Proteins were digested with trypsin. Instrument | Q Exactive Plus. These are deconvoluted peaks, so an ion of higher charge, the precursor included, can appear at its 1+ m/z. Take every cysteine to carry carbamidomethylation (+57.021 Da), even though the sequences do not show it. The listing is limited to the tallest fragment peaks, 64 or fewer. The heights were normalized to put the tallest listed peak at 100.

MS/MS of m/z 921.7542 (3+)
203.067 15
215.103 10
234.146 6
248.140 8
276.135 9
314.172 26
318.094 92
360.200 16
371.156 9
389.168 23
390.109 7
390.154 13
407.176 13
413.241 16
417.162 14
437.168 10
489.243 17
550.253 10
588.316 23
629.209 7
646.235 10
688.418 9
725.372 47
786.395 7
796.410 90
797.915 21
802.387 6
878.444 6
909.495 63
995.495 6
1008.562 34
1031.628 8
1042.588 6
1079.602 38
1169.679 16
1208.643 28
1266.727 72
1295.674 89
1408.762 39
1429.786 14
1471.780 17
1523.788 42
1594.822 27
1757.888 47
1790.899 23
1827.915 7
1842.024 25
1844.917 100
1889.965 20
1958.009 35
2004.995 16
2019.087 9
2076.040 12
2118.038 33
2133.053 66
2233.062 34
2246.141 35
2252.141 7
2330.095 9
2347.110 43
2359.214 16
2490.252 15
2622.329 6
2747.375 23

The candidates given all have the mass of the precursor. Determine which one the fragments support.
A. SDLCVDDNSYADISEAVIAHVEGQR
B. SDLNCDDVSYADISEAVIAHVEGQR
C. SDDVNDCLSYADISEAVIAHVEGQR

C, i.e. SDDVNDCLSYADISEAVIAHVEGQR. b and y ions with a match: 17 for A, 17 for B and 24 for C.

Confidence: 99%
Peak identities:
b2: 203.07
int DV: 215.10
b3: 318.09
y3: 360.20
a4: 389.17
int NDC: 390.11
int EAVI: 413.24
b4: 417.16
int SYAD: 437.17
y4: 489.24
y5: 588.32
b6-NH3: 629.21
b6: 646.24
y6: 725.37
y7: 796.41
y15++: 797.92
y8: 909.50
y9: 1008.56
y10: 1079.60
y11: 1208.64
y12: 1295.67
y13: 1408.76
y14: 1523.79
y15: 1594.82
y16: 1757.89
y17: 1844.92
y18: 1958.01
y19: 2118.04
y20: 2233.06
y21-NH3: 2330.10
y21: 2347.11